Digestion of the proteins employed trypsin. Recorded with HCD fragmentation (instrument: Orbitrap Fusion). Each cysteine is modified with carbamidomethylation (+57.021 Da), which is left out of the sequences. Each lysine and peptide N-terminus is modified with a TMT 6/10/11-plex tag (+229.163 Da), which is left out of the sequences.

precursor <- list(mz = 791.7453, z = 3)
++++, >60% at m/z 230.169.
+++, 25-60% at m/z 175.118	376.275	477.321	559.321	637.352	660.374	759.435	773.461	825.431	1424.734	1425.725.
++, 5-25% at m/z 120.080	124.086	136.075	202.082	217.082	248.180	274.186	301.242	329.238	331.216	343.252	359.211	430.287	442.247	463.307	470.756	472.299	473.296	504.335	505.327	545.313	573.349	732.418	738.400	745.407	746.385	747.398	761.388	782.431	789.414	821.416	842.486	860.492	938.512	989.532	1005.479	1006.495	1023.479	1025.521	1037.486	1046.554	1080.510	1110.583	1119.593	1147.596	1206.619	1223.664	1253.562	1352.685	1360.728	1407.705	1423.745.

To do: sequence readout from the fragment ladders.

The precursor's neutral mass is 2372.214 Da, given m/z 791.7453 and charge 3+.

From the C-terminus, the y series, with water plus one proton (19.018) as its origin:
y1 376.275: +357.257 = K(+229.16)
y2 477.321: +101.046 = T
y3 637.352: +160.031 = C(+57.02)
y4 738.400: +101.048 = T
y5 825.431: +87.031 = S
y6 938.512: +113.081 = L/I
From the end of the y ladder to the whole peptide (MH+): 1434.71 = an unassigned stretch

b ions read from the N-terminal end; the starting point is a proton (1.007):
b1 343.252: +342.245 = L/I with the terminal +229.16
b2 430.287: +87.035 = S
b4 660.374: +230.087 = a gap that could be E + T
b5 773.461: +113.087 = L/I
b6 860.492: +87.031 = S
b7 989.532: +129.040 = E
b8 1046.554: +57.022 = G
b9 1147.596: +101.042 = T

b 1147.596 plus y 938.512 differs from the neutral mass plus two protons by 288.12 = an unassigned stretch

These singly charged ions give only part of the sequence: LS(230.087 Da)LSEGT(288.12 Da)LSTCTK. L is written for L/I.

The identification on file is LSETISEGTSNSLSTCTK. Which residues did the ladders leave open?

ET weighs 230.090, for the gap of 230.087.
SNS weighs 288.107, for the gap of 288.12.
Whole peptide: calculated 2372.215 Da, measured 2372.214.

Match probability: 99%
Peaks accounted for:
230.169  whole tag
343.252  b1
376.275  y1
430.287  b2
477.321  y2
637.352  y3
660.374  b4
738.400  y4
773.461  b5
825.431  y5
842.486  b6-H2O
860.492  b6
938.512  y6
989.532  b7
1046.554  b8
1147.596  b9